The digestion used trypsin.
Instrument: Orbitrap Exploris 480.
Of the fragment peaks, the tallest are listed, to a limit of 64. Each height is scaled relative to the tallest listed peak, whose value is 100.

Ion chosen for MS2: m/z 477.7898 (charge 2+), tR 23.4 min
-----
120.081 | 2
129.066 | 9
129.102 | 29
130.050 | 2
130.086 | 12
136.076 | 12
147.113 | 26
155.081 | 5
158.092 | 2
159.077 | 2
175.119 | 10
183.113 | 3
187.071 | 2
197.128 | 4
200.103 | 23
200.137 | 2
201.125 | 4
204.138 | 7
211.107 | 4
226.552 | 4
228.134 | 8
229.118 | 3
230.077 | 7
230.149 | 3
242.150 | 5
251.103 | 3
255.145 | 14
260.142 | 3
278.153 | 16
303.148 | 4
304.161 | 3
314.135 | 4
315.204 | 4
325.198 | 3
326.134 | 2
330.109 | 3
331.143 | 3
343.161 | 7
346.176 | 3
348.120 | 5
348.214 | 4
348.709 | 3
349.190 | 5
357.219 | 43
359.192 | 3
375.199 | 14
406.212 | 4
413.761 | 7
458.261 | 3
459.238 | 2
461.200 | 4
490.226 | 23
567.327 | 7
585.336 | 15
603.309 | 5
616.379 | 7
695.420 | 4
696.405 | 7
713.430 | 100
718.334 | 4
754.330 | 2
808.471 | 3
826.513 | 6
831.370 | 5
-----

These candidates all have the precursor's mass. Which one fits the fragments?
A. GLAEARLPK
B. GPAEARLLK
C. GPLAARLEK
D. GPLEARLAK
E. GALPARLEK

Choice E, GALPARLEK. Matched b and y ions: 5 for A, 3 for B, 4 for C, 3 for D and 9 for E.

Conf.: fairly high, 95%
Peaks accounted for: y1 at 147.113, y5 at 616.379, y6 at 713.430, y6^2 at 357.219, y7 at 826.513, y7^2 at 413.761, b2 at 129.066, b3 at 242.150, b8 at 808.471, y1-H2O at 129.102, y1-NH3 at 130.086, y6-H2O at 695.420, y6-NH3 at 696.405, y6-H2O^2 at 348.214, y6-NH3^2 at 348.709, int PAR at 325.198, int PARLE at 567.327